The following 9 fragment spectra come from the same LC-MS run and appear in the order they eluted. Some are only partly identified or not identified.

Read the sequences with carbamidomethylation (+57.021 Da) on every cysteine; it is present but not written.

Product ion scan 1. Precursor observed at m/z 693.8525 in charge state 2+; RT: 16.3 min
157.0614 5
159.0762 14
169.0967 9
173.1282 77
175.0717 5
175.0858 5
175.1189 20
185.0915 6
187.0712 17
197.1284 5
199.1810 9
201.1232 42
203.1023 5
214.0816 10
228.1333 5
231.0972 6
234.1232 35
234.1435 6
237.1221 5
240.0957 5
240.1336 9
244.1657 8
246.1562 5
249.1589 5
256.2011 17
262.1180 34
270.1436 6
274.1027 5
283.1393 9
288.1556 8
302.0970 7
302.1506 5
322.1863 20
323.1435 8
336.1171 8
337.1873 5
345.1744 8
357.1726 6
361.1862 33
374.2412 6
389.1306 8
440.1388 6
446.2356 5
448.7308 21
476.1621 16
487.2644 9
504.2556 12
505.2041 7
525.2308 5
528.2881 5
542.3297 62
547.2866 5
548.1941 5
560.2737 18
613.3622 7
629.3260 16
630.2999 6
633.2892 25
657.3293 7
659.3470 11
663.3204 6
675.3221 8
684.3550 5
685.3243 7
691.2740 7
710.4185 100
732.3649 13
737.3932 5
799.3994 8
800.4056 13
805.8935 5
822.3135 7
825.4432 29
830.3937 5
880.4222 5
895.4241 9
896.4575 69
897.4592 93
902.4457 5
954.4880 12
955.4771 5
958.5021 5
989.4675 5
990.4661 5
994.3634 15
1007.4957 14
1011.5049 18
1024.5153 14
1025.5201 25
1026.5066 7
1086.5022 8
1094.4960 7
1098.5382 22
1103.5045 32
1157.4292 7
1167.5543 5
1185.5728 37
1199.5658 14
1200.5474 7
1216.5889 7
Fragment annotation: {"a2": 173.1282, "b2": 201.1232, "internal APA": 240.1336, "b3-H2O": 270.1436, "internal SGE": 274.1027, "internal PAN": 283.1393, "b3": 288.1556, "internal GED": 302.0970, "internal PAPA": 337.1873, "internal LSSG": 345.1744, "b4-H2O": 357.1726, "y3": 374.2412, "internal SGED": 389.1306, "y5": 542.3297, "y6": 613.3622, "y7": 710.4185, "y8": 825.4432, "y9": 954.4880, "y10": 1011.5049, "y11": 1098.5382, "y12-H2O": 1167.5543, "y12": 1185.5728}
Putative peptide: SLSSGEDPAPANIK at M+1
Conf.: 0.99
Alternative assignments: none
Matched intensity: 34%

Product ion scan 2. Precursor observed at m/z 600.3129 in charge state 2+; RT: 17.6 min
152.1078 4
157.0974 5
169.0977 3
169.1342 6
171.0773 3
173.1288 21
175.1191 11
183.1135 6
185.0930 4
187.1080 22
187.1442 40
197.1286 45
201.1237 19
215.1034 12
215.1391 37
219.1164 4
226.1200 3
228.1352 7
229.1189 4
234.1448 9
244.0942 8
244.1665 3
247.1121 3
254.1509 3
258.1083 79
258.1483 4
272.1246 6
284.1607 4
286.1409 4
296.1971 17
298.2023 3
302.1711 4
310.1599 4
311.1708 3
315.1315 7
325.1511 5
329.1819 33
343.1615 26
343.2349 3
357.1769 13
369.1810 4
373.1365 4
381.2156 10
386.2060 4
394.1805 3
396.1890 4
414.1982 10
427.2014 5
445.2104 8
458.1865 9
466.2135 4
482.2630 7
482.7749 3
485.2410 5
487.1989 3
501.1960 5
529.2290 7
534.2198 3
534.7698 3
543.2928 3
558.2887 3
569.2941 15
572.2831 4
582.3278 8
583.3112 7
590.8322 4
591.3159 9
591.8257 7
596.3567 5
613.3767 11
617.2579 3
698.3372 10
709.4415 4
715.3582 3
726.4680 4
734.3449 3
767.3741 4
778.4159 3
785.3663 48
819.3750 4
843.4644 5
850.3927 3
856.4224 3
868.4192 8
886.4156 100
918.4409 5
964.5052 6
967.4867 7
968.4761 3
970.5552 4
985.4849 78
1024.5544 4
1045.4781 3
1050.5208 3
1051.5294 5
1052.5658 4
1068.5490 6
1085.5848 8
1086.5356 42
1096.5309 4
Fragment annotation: no assignments
Putative peptide: no confident match

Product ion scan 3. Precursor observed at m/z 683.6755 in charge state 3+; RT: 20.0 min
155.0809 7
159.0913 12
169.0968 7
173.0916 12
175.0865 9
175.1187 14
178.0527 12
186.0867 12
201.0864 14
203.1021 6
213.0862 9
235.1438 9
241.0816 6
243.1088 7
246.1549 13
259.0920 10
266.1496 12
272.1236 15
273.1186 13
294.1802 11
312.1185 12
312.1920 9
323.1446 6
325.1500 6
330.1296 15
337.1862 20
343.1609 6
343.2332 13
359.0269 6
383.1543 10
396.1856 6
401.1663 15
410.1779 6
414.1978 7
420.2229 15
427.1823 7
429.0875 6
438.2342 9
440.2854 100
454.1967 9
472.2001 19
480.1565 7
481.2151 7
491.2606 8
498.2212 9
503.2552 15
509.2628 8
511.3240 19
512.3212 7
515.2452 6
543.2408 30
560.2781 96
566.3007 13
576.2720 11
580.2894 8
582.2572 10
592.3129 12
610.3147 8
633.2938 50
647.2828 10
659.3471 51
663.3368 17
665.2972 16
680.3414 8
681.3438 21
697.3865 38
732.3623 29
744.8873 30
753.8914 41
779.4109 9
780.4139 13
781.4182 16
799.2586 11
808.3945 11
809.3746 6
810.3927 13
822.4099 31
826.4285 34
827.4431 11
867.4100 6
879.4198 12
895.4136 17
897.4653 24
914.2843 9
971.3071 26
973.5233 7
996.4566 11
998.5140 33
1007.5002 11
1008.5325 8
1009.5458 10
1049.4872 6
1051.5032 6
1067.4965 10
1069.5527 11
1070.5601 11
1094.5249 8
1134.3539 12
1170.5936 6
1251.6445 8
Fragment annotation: {"b3": 272.1236, "y3": 343.2332, "b4-H2O": 383.1543, "b4": 401.1663, "b5-H2O": 454.1967, "b5": 472.2001, "a6": 515.2452, "b6": 543.2408, "y16-H2O++": 744.8873, "y16++": 753.8914, "b10": 879.4198, "y12": 1170.5936}
Putative peptide: AAEEAAPPAAAATAEP[Oxidation]AEAPVK
Conf.: 0.25
Alternative assignments: another sequence or form (0.75)

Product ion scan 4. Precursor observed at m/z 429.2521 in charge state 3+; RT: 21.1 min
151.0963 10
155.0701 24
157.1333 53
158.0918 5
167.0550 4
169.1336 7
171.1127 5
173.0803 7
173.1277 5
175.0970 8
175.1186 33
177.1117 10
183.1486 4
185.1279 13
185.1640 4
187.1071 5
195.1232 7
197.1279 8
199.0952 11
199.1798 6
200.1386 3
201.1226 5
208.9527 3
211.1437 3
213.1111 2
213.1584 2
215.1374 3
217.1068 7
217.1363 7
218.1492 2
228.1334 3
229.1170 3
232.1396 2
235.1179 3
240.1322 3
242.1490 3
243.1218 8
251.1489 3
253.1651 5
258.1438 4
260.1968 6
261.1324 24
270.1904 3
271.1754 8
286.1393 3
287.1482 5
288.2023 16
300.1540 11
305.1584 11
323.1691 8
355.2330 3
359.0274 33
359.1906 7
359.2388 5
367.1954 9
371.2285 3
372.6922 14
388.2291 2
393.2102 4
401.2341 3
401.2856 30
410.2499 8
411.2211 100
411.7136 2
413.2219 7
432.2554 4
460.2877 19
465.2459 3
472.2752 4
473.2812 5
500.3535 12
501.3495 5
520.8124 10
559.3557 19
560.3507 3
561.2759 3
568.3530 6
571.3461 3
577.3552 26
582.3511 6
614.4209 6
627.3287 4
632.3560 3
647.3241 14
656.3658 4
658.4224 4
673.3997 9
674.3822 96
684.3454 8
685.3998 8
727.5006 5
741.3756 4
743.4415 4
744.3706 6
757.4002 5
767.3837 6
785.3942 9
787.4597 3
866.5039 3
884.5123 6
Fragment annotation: {"y1-NH3": 158.0918, "y1": 175.1186, "b3++": 201.1226, "a2": 217.1363, "internal GTV-H2O": 240.1322, "internal GTV": 258.1438, "y2-H2O": 270.1904, "y2-NH3": 271.1754, "y2": 288.2023, "b5-H2O++": 305.1584, "internal GTVI": 371.2285, "b3": 401.2341, "y3": 401.2856, "y4": 500.3535, "y9++": 520.8124, "y10-H2O++": 568.3530, "y10++": 577.3552, "b5": 627.3287, "y6": 658.4224, "b6": 684.3454, "a7": 757.4002, "b7-H2O": 767.3837, "b7": 785.3942, "y7": 787.4597, "y8-H2O": 866.5039, "y8": 884.5123}
Putative peptide: MLRPEGTVIIR at M+1
Conf.: 0.99
Alternative assignments: none
Matched intensity: 24%

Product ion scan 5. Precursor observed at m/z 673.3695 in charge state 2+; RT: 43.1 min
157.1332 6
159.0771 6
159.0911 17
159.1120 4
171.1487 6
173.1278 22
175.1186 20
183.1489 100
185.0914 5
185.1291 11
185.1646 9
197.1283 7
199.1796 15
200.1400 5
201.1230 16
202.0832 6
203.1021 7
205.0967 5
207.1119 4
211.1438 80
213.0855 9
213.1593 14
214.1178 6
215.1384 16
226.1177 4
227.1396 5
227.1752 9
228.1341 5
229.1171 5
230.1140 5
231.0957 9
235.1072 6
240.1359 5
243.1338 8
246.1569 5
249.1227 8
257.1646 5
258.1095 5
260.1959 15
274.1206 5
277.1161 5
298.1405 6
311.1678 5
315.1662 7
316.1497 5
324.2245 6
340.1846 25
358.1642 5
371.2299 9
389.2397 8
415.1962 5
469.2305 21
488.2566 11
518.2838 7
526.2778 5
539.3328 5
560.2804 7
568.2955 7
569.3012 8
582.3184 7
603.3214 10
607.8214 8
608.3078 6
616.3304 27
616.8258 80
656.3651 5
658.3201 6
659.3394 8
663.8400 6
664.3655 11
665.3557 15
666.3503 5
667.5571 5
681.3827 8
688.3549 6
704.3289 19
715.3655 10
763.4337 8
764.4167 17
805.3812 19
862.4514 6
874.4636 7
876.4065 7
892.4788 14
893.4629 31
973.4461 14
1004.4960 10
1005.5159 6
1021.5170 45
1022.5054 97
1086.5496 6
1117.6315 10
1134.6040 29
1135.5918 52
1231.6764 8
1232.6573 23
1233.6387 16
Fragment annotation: {"a2": 183.1489, "internal EV-CO": 201.1230, "b2": 211.1438, "internal IE-CO": 215.1384, "internal EV": 229.1171, "internal IE": 243.1338, "internal FE-CO": 249.1227, "y2": 260.1959, "internal FE": 277.1161, "b3": 324.2245, "internal PIE": 340.1846, "internal EEV": 358.1642, "y3-H2O": 371.2299, "y3": 389.2397, "internal PIEE": 469.2305, "y4": 518.2838, "y9++": 568.2955, "b5": 582.3184, "y10-H2O++": 607.8214, "y10-NH3++": 608.3078, "y10++": 616.8258, "precursor-H2O++": 664.3655, "y5": 665.3557, "b6": 681.3827, "internal PIEEVF": 715.3655, "y6": 764.4167, "y7": 893.4629, "y8-H2O": 1004.4960, "y8": 1022.5054, "b9": 1086.5496, "y9": 1135.5918, "y10": 1232.6573}
Putative peptide: IPIEEVFEQ[Deamidated]LK
Conf.: 0.99
Alternative assignments: none
Matched intensity: 55%

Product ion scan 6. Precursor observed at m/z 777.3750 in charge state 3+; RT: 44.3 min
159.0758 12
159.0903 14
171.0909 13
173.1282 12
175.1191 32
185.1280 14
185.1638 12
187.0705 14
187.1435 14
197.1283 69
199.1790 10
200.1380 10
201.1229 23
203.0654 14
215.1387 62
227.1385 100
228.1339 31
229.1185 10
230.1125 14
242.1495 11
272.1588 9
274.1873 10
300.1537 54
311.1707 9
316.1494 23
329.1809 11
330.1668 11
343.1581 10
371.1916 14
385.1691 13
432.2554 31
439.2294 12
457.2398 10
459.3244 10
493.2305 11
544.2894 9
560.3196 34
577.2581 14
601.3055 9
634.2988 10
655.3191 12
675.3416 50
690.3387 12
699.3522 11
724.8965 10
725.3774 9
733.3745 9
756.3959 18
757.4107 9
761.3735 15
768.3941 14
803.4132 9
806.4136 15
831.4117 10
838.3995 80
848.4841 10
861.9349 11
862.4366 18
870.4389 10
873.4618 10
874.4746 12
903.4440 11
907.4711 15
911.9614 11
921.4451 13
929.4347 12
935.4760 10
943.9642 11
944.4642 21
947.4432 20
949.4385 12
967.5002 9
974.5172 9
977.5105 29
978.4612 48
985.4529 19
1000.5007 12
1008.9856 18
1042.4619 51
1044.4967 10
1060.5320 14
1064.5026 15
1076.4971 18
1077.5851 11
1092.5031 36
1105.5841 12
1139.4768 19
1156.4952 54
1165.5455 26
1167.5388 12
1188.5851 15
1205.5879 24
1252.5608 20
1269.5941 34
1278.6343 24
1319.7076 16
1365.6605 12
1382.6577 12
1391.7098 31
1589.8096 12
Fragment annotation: {"a2": 159.0758, "y1": 175.1191, "b2": 187.0705, "internal LAG": 242.1495, "a3": 272.1588, "y2": 274.1873, "b3": 300.1537, "internal DSL": 316.1494, "b4": 371.1916, "y4": 432.2554, "y8++": 493.2305, "y5": 560.3196, "y6": 675.3416, "y7": 838.3995, "y8-CH4SO": 921.4451, "b10-H2O": 929.4347, "b10": 947.4432, "y9-CH4SO": 978.4612, "y8": 985.4529, "y9": 1042.4619, "b11": 1060.5320, "y10-CH4SO": 1092.5031, "y10-NH3": 1139.4768, "y10": 1156.4952, "y11-CH4SO": 1205.5879, "y11-NH3": 1252.5608, "y11": 1269.5941, "y12-NH3": 1365.6605, "y12": 1382.6577}
Putative peptide: ADLAGGFDSLLLNGM[Oxidation]YDQGTVR at M+1
Conf.: 0.99
Alternative assignments: none
Matched intensity: 40%

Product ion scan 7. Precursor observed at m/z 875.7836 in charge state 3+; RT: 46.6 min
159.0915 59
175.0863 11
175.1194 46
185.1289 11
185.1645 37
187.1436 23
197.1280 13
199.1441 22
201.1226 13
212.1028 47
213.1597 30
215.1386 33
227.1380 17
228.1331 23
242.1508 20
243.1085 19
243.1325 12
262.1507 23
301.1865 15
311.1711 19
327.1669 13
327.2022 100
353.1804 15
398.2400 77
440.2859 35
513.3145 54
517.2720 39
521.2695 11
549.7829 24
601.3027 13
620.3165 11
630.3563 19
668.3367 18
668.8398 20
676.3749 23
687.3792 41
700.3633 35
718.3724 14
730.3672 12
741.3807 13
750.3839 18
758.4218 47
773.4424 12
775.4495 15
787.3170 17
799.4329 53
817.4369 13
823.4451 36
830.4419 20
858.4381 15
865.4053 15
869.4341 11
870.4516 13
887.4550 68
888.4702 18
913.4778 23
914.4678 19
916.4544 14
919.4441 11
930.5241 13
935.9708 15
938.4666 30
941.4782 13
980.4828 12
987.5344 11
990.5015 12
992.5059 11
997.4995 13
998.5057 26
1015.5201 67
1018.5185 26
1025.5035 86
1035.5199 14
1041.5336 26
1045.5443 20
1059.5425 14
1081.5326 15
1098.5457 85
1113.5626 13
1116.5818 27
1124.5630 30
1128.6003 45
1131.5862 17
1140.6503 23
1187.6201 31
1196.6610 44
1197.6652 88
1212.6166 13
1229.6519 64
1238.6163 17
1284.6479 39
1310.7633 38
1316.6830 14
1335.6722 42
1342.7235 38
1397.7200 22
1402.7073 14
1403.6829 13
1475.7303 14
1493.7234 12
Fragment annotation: {"y1": 175.1194, "a2": 185.1645, "b2": 213.1597, "y5": 513.3145, "y12++": 668.3367, "y12++ 13C": 668.8398, "y6": 676.3749, "y7": 823.4451, "y17-NH3++": 916.4544, "y8": 938.4666, "y9": 1025.5035, "y10": 1124.5630, "y11": 1238.6163, "y12": 1335.6722, "y14-H2O": 1475.7303, "y14": 1493.7234}
Putative peptide: LVVTEMTELLGTPNVSDFYPGLAR at M+3
Conf.: 0.90
Alternative assignments: none
Matched intensity: 19%

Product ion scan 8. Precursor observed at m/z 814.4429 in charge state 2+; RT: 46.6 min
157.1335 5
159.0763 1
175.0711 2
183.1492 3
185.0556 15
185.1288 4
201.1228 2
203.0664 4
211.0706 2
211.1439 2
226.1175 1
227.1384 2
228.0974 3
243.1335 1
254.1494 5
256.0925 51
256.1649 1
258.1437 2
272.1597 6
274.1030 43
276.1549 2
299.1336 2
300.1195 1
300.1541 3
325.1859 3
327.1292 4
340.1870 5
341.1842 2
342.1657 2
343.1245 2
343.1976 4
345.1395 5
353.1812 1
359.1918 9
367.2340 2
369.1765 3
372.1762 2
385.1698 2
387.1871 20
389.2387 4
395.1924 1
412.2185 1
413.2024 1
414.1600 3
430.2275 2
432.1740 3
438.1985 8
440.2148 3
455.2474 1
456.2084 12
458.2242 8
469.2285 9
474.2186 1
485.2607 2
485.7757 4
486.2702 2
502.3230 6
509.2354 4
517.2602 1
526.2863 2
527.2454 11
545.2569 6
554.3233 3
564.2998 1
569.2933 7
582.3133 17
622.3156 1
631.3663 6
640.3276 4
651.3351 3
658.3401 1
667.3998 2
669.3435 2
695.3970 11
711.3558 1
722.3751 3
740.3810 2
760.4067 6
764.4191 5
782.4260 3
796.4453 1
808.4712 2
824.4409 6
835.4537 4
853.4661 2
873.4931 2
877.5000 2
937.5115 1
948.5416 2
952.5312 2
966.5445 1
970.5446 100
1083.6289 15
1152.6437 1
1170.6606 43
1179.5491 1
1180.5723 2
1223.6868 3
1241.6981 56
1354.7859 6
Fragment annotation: {"internal AI-CO": 157.1335, "internal SA": 159.0763, "a2": 175.0711, "internal LP-CO": 183.1492, "b2-H2O": 185.0556, "internal AI": 185.1288, "internal SL": 201.1228, "b2": 203.0664, "internal LP": 211.1439, "internal VE[Methyl]": 243.1335, "internal SAI-H2O": 254.1494, "b3-H2O": 256.0925, "internal AIA": 256.1649, "y2-H2O": 258.1437, "internal SAI": 272.1597, "b3": 274.1030, "y2": 276.1549, "internal PVE[Methyl]": 340.1870, "internal SAIA": 343.1976, "a4": 359.1918, "b4-H2O": 369.1765, "internal VE[Methyl]E": 372.1762, "b4": 387.1871, "y3": 389.2387, "a5": 430.2275, "b5-H2O": 440.2148, "b5": 458.2242, "internal PVE[Methyl]E": 469.2285, "internal VE[Methyl]EL": 485.2607, "y8++": 485.7757, "y4": 502.3230, "a6": 517.2602, "b6-H2O": 527.2454, "b6": 545.2569, "internal PVE[Methyl]EL": 582.3133, "y5": 631.3663, "b7-H2O": 640.3276, "b7": 658.3401, "internal PVE[Methyl]ELI": 695.3970, "y7": 873.4931, "y8-H2O": 952.5312, "y8": 970.5446, "y9": 1083.6289, "y10-H2O": 1152.6437, "y10": 1170.6606, "y11-H2O": 1223.6868, "y11": 1241.6981, "y12": 1354.7859}
Putative peptide: DSAIASLPVE[Methyl]ELIEK
Conf.: 0.45
Alternative assignments: another sequence or form (0.55)

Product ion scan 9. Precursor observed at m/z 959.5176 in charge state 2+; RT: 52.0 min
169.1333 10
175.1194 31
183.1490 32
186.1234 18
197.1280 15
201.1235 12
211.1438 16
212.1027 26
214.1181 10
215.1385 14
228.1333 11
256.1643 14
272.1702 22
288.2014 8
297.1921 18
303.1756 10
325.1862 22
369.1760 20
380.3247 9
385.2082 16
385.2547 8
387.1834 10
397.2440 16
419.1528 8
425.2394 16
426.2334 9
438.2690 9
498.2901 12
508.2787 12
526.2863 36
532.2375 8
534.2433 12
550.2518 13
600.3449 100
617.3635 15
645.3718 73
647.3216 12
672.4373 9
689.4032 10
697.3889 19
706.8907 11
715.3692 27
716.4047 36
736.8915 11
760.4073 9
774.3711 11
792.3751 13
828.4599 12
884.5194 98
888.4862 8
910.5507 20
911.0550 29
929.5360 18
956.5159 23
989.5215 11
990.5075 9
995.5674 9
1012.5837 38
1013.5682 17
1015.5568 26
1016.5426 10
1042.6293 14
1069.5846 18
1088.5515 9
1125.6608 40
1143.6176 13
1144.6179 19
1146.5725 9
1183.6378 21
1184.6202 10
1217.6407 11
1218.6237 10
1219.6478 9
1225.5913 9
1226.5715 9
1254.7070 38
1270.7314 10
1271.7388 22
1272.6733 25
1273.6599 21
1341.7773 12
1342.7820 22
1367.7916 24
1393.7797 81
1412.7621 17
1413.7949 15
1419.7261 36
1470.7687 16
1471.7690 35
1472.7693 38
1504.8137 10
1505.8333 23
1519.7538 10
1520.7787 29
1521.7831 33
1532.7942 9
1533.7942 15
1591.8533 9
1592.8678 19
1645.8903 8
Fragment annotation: {"y1": 175.1194, "y2": 288.2014, "b4-H2O": 369.1760, "b4": 387.1834, "b5-H2O": 532.2375, "b5": 550.2518, "y6": 672.4373, "b7-H2O": 774.3711, "b7": 792.3751, "y8": 884.5194, "y9-NH3": 995.5674, "y9": 1012.5837, "y10": 1125.6608, "y11": 1254.7070, "y12": 1367.7916, "y14": 1645.8903}
Putative peptide: SALDYLELQPDLSALIR at M+1
Conf.: 0.99
Alternative assignments: none
Matched intensity: 19%

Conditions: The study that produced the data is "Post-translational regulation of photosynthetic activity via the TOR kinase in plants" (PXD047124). Sample organism: Nicotiana benthamiana. The sample: material: leaf; treatment: biotin labelling; extract: streptavidin enrichment of biotinylated proteins. Protease used: trypsin. The spectra come from Q Exactive, and fragmentation was by HCD.